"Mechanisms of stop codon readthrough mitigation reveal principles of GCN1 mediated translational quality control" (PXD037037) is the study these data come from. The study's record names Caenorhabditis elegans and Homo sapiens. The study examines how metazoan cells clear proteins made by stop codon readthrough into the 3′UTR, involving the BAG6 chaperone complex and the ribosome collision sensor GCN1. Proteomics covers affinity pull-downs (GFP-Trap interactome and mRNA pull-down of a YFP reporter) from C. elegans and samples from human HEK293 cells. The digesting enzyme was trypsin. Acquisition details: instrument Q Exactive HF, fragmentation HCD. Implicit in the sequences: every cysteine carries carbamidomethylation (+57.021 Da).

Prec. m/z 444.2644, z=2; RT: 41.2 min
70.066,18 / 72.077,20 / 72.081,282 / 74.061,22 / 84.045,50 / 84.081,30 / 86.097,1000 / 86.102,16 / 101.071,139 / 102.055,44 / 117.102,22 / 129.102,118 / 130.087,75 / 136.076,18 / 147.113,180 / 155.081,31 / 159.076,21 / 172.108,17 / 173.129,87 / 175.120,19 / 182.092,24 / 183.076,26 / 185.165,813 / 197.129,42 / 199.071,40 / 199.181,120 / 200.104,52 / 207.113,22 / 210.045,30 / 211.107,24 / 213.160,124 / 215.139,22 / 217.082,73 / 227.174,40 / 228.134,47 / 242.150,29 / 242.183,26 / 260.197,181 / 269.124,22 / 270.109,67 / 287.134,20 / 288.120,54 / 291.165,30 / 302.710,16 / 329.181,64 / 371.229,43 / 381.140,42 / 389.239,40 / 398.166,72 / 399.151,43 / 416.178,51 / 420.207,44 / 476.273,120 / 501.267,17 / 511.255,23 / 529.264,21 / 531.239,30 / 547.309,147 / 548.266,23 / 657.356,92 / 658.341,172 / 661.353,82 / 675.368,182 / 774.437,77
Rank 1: LVQASELK
Assignment confidence: 0.99
PTMs: none
Elemental formula: C39H70N10O13
Monoisotopic mass: 886.5124 Da
Intensity explained: 80%
Cleavages seen: 7 of 7
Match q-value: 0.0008
Organism: Caenorhabditis elegans
Order not shown by the fragments: none
Fragment annotation: 147.113 y1; 260.197 y2; 389.239 y3; 476.273 y4; 547.309 y5; 675.368 y6; 774.437 y7; 213.160 b2; 129.102 y1-H2O; 130.087 y1-NH3; 371.229 y3-H2O; 657.356 y6-H2O; 658.341 y6-NH3; 329.181 y6-H2O++; 185.165 a2; 159.076 int. AS; 172.108 int. QA-CO; 199.071 int. SE-H2O; 200.104 int. QA; 217.082 int. SE; 228.134 int. VQ; 269.124 int. QAS-H2O; 270.109 int. ASE-H2O; 287.134 int. QAS; 288.120 int. ASE; 416.178 int. QASE; 72.081 Imm-V; 84.045 Imm-E-H2O; 84.081 Imm-K-NH3; 86.097 Imm-L/I; 101.071 Imm-Q; 102.055 Imm-E